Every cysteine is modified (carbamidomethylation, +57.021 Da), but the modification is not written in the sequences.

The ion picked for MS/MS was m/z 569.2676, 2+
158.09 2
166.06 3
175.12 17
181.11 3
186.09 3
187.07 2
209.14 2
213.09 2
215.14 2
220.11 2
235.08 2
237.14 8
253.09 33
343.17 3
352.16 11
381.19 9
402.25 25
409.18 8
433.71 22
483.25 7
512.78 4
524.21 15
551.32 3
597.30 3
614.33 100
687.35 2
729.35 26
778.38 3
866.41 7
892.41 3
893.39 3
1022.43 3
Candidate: GDVHDPDLNR [high, 99%]
PTMs: none
Calculated mass: 1136.5210 Da
Mass error: -0.4 ppm
Explained intensity: 88%
Cleavages seen: 6 of 9
Taxon: Ruegeria pomeroyi
Measured neutral mass: 1136.521 Da
Identified fragments: 614.33: y5, 253.09: internal HD, 729.35: y6, 402.25: y3, 433.71: y7^2+, 175.12: y1, 524.21: b5, 352.16: internal DVH, 381.19: a4, 409.18: b4, 237.14: internal VH, 483.25: y8^2+, 866.41: y7, 597.30: y5-NH3, 213.09: internal DP, 209.14: internal VH-CO, 158.09: y1-NH3

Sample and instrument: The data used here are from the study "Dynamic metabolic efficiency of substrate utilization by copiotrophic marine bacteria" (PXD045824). Organisms in this study: Alteromonas macleodii and Ruegeria pomeroyi DSS-3. Sample conditions: strain: DSS-3; material: cells; medium: acetate. The digestion used trypsin. The measurements were made on Orbitrap Fusion.